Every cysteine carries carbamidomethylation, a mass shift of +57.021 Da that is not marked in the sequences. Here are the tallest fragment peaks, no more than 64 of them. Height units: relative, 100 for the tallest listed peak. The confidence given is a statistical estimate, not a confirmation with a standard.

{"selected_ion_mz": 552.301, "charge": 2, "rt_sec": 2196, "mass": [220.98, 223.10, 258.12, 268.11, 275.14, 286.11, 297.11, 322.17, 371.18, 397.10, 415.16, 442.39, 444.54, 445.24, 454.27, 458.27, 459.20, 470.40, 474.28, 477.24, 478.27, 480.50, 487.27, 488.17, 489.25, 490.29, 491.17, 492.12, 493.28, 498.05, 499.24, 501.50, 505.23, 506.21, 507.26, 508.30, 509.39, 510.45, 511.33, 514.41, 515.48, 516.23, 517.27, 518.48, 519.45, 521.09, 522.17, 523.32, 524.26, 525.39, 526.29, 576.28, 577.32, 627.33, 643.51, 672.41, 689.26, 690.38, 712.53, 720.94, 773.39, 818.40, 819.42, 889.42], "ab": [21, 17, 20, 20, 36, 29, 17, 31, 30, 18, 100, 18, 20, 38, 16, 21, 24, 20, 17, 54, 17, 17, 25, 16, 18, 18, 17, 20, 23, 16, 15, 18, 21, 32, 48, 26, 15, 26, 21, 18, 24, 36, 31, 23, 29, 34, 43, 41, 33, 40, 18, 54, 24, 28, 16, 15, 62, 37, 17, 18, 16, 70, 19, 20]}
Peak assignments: 275.14 is y2 | 477.24 is y4 | 576.28 is y5 | 689.26 is y6 | 818.40 is y7 | 286.11 is b3 | 415.16 is b4 | 627.33 is b6 | 672.41 is y6-NH3 | 268.11 is b3-H2O | 397.10 is b4-H2O | 258.12 is a3 or y2-NH3 | 459.20 is y4-H2O or y8^2 | 478.27 is y4 iso1 | 577.32 is y5 iso1 | 819.42 is y7 iso1
Leading candidate: GT[+27.9949]VEIVSDKK (prob. 0.65); else [+27.9949]-GTVEIVSDKK (prob. 0.15)
Precursor neutral mass: 1102.587 Da

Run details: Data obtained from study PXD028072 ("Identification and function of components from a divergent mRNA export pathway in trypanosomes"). Sampled organism(s): Trypanosoma cruzi Dm28c. Experimental condition: strain: Dm28c; genotype: wild type. The proteins underwent trypsin digestion. Instrument = LTQ Orbitrap XL ETD. MS2 resolution: low (0.5 m/z tolerance).